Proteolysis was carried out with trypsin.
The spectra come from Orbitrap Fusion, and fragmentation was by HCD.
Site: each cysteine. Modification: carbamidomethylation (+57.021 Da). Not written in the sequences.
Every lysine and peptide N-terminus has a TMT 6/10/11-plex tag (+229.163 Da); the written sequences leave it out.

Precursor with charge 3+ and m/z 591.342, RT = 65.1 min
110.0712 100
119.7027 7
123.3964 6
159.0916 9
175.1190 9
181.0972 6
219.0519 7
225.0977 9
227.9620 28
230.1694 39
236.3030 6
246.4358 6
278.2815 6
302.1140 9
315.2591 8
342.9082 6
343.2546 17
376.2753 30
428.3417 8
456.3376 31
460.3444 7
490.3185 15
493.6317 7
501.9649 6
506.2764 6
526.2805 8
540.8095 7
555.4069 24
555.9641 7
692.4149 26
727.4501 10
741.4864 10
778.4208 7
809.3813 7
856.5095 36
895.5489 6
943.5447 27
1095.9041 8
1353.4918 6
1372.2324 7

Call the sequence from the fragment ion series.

Precursor m/z 591.342, charge 3+, neutral mass 1771.004 Da.

y-ion ladder, read starting at the C-terminus, from H2O plus a proton (19.018):
y1 376.2753: +357.2575 = K(+229.16)
y2 490.3185: +114.0432 = N
y4 692.4149: +202.0964 = a gap that could be A + M, or T + T
Between the last y ion and the whole peptide (MH+): 1079.60 = a gap of unknown composition

b fragments, read from the N-terminus, starting with one proton (1.007):
b1 343.2546: +342.2473 = L/I with the terminal +229.16
b2 456.3376: +113.0830 = L/I
b3 555.4069: +99.0693 = V
b4 741.4864: +186.0795 = W
b5 856.5095: +115.0231 = D
b6 943.5447: +87.0352 = S

From b 943.5447, y 692.4149 and the neutral mass: 137.06 = H

Sequence with mass gaps: LLVWDSH[202.0964 Da]NK. Mass does not tell L from I, so L stands for either.

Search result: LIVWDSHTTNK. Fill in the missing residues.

202.0964 = TT (calculated 202.095)
The peptide's calculated mass is 1771.003 Da.

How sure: confident
Labelled peaks: [(110.0712, "imm. H"), (159.0916, "imm. W"), (225.0977, "internal-SH"), (230.1694, "cleaved tag"), (302.1140, "internal-WD"), (315.2591, "a1"), (343.2546, "b1"), (376.2753, "y1"), (428.3417, "a2"), (456.3376, "b2"), (490.3185, "y2"), (540.8095, "b7²⁺"), (555.4069, "b3"), (692.4149, "y4"), (741.4864, "b4"), (856.5095, "b5"), (943.5447, "b6")]